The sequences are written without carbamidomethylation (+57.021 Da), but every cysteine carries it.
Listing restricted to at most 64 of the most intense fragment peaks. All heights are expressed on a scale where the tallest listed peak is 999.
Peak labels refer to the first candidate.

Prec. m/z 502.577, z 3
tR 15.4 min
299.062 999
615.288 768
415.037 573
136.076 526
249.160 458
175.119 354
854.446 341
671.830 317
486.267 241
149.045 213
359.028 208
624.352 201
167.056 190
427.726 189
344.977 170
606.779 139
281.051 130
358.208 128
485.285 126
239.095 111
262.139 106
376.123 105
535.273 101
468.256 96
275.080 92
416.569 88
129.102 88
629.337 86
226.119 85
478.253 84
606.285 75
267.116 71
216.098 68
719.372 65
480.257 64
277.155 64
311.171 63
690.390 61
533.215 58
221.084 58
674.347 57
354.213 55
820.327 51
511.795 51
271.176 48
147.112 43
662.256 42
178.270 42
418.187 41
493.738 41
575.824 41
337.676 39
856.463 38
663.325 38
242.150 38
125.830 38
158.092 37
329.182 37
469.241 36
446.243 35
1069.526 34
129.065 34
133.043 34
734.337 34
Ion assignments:
Imm-C(cam) 133.043
Imm-Y 136.076
y1-NH3 158.092
y1 175.119
internal NT 216.098
internal PQ 226.119
a2 249.160
internal CN 275.080
b2 277.155
internal PQK 354.213
y7^2 427.726
internal QKPN 468.256
y8-H2O^2 469.241
y8^2 478.253
b4-H2O 533.215
y9^2 535.273
y10-H2O^2 606.285
y10-NH3^2 606.779
y10^2 615.288
y5 629.337
y11^2 671.830
y7 854.446
Putative peptide: YLCNTPQKPNDR
Estimated confidence: firm
PTMs: only the fixed ones
Monoisotopic mass: 1504.7093 Da
Bond coverage: 7 of 11
Protein: Long-chain fatty acid transport protein 2 (Slc27a2, O35488)
Position in protein: 318-329
Protein's organism: Mus musculus
Observed mass: 1504.709 Da
Residues the ladder does not order: P6-Q7, K8-D11

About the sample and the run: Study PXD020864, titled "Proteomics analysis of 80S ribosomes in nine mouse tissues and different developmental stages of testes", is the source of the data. Source organism: Mus musculus. The study profiles the protein composition of 80S monosomes purified from nine adult mouse tissues to look for tissue-specific ribosome heterogeneity. It also profiles testes at 1, 2, 3 and 4 weeks after birth to follow ribosome composition during testis development. Conditions of this sample: material: kidney; time: adult; extract: 80S ribosome (monosome) proteins. Digested with trypsin. Setup: Orbitrap Fusion Lumos, HCD.